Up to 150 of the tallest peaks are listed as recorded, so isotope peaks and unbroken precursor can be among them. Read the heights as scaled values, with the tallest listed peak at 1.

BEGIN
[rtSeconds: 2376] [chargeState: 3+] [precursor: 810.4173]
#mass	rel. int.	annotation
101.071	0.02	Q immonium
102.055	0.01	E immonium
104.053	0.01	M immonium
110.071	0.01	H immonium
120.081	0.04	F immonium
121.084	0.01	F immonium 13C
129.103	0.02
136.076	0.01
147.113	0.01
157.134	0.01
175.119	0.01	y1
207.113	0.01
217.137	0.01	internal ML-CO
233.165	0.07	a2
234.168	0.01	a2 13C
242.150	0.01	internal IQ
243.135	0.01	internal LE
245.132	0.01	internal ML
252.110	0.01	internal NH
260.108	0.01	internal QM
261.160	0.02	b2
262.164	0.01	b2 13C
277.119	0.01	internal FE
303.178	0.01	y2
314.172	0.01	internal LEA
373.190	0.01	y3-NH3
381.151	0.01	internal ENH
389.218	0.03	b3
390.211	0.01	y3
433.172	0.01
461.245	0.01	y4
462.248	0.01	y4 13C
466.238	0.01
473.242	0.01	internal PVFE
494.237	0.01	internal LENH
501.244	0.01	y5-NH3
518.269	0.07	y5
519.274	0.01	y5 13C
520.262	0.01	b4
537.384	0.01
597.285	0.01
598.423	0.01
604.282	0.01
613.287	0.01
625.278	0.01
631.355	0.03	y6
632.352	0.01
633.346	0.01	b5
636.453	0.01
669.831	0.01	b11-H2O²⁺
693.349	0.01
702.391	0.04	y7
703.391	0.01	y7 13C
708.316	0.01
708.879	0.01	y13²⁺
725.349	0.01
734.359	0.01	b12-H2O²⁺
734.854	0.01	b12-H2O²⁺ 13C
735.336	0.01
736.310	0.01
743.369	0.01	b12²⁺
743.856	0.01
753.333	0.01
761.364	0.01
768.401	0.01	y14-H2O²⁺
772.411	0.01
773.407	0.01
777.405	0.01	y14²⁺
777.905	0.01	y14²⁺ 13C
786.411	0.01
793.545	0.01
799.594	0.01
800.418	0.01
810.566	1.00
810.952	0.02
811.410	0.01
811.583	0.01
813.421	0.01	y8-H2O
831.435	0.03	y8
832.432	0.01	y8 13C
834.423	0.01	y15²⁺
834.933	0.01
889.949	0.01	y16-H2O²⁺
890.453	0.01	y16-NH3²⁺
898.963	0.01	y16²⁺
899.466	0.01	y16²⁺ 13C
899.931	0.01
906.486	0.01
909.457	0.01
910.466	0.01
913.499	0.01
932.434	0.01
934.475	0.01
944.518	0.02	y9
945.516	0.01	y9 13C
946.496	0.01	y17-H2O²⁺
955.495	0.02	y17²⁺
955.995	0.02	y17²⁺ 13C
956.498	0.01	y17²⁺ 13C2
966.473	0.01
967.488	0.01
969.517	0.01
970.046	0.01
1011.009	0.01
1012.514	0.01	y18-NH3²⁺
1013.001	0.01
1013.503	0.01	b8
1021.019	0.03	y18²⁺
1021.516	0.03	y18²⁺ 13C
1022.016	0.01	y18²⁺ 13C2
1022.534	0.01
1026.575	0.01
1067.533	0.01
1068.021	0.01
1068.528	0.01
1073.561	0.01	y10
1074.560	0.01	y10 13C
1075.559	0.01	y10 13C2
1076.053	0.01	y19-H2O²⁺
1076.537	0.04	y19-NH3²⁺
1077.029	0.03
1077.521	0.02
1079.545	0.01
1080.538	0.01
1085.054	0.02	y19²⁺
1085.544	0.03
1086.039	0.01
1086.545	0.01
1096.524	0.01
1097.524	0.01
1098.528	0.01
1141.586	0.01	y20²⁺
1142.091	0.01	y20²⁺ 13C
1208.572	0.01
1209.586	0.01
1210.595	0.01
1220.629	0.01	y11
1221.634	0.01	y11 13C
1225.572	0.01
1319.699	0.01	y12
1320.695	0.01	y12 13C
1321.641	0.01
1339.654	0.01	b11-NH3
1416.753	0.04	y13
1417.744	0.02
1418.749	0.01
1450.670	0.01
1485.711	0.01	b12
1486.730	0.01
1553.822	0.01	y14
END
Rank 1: FIQMLENHPVFELEALGASQR (firm, 99%)
Bonds covered: 20 of 20 | Source protein: Aspartate-semialdehyde dehydrogenase (asd, Q6LXG0) | Protein positions: 18-38 | Species: Methanococcus maripaludis | Neutral mass: 2428.230 Da | Residues whose order the peaks leave open: none

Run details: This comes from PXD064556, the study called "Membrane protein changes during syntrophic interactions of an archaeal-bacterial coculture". The study covers Nitratidesulfovibrio vulgaris str. Hildenborough and Methanococcus maripaludis S2. The sample: treatment: monoculture; material: whole cells; medium: CCMA medium, anaerobic, 37 °C; time: stationary phase. enzyme=trypsin. Instrument = Orbitrap Exploris 480; fragmentation = HCD.